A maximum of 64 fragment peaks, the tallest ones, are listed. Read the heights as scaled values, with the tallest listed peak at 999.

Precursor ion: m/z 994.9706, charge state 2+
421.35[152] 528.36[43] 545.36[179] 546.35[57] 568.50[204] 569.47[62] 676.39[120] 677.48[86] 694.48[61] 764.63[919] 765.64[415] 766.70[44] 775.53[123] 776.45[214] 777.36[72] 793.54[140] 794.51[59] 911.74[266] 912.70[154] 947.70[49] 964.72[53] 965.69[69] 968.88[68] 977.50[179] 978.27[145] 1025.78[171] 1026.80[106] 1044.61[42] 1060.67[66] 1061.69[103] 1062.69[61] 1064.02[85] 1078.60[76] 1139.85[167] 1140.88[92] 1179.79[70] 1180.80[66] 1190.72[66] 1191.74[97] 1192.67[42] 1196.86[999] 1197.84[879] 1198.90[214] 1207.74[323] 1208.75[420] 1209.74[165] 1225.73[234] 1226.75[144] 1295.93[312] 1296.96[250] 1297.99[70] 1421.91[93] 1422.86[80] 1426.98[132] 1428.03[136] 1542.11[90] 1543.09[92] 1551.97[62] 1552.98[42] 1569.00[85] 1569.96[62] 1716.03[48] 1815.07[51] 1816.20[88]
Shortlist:
* EGNFDMVGNNFPVFFVR, 99%
PTMs: none | Error: +0.8 ppm | Share of listed intensity explained: 86% | Neutral mass: 1987.927 Da
Assignments: y3 = 421.35 | b5-18 = 545.36 | y4 = 568.50 | y4 13C = 569.47 | b6-18 = 676.39 | b6 = 694.48 | y6 = 764.63 | y6 13C = 765.64 | b7-18 = 775.53 | b7-17 = 776.45 | b7-17 13C = 777.36 | b7 = 793.54 | b7 13C = 794.51 | y7 = 911.74 | y7 13C = 912.70 | b9-17 = 947.70 | b9 = 964.72 | y8 = 1025.78 | y8 13C = 1026.80 | b10-18 = 1060.67 | b10-17 = 1061.69 | b10-17 13C = 1062.69 | b10 = 1078.60 | y9 = 1139.85 | y9 13C = 1140.88 | y10-17 = 1179.79 | y10-17 13C = 1180.80 | y10 = 1196.86 | y10 13C = 1197.84 | b11-18 = 1207.74 | b11-17 = 1208.75 | b11-17 13C = 1209.74 | b11 = 1225.73 | b11 13C = 1226.75 | y11 = 1295.93 | y11 13C = 1296.96 | b13 = 1421.91 | b13 13C = 1422.86 | y12 = 1426.98 | y12 13C = 1428.03 | y13 = 1542.11 | y13 13C = 1543.09 | b14-17 = 1551.97 | b14-17 13C = 1552.98 | b14 = 1569.00 | b14 13C = 1569.96 | b15 = 1716.03 | b16 = 1815.07

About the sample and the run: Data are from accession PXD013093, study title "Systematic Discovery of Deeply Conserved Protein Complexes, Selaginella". Organism: Selaginella moellendorffii. Digestion: trypsin. The experiment used Orbitrap Fusion Lumos as its mass spectrometer. Fragment m/z values are accurate only to about 0.5.